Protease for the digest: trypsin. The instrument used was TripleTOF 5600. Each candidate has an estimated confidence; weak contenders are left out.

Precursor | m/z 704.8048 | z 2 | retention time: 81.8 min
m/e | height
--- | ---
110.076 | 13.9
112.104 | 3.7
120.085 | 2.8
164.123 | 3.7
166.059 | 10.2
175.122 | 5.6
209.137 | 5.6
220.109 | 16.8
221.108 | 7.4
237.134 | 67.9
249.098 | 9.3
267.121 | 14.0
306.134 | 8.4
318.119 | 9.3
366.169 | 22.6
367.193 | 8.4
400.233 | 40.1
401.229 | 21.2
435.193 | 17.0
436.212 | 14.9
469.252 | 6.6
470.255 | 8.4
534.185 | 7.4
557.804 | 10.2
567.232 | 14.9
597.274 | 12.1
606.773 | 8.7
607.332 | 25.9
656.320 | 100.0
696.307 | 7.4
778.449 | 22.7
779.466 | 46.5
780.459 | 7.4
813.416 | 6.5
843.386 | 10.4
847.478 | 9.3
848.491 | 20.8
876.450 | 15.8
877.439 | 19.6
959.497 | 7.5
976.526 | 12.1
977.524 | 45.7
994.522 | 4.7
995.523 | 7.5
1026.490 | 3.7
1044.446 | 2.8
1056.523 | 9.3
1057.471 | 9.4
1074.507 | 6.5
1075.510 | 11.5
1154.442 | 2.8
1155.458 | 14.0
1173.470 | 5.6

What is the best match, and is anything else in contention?
VHES(+79.97)PVLS(+79.97)PQR (very high, 99%)

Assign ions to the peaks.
[(175.122, "y1"), (209.137, "a2"), (237.134, "b2"), (400.233, "y3"), (435.193, "b4-98"), (469.252, "y4-98"), (567.232, "y4"), (696.307, "precursor-17^2"), (778.449, "y7-98"), (876.450, "y7"), (1074.507, "y9-98"), (1154.442, "y9-18"), (1155.458, "y9-17")]

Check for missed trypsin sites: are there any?
It has none.

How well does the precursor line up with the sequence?
The deviation from the calculated m/z of 704.8047 is +0.1 ppm.

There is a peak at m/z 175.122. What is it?
m/z: 175.122 | Ion: y1 | Description: the last residue (R), charge 1+

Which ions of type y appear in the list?
y1, y3, y4 and y7.